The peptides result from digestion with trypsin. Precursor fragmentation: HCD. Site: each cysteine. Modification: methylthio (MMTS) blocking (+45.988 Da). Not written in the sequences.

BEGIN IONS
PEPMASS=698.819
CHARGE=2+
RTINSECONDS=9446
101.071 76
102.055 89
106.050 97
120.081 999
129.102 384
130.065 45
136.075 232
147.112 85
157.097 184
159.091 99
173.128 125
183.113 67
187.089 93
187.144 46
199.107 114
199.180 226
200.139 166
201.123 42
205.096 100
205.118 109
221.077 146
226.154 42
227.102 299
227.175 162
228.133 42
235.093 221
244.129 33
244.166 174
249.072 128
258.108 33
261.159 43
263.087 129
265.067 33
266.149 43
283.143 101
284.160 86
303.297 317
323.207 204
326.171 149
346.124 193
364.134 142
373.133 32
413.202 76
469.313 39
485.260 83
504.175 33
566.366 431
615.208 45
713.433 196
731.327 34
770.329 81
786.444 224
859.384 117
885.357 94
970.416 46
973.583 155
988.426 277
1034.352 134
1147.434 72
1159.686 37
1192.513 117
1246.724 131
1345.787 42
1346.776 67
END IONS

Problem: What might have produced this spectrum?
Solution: LLEEMDQEFGVS - very high

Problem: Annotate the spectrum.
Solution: 101.071 -> imm. Q, 102.055 -> imm. E, 106.050 -> y1, 120.081 -> imm. F, 199.180 -> a2, 205.118 -> y2, 227.175 -> b2, 244.129 -> y3-H2O, 373.133 -> int. DQE, 485.260 -> b4, 504.175 -> int. EMDQ, 731.327 -> b6, 859.384 -> b7, 970.416 -> b8-H2O, 988.426 -> b8, 1192.513 -> b10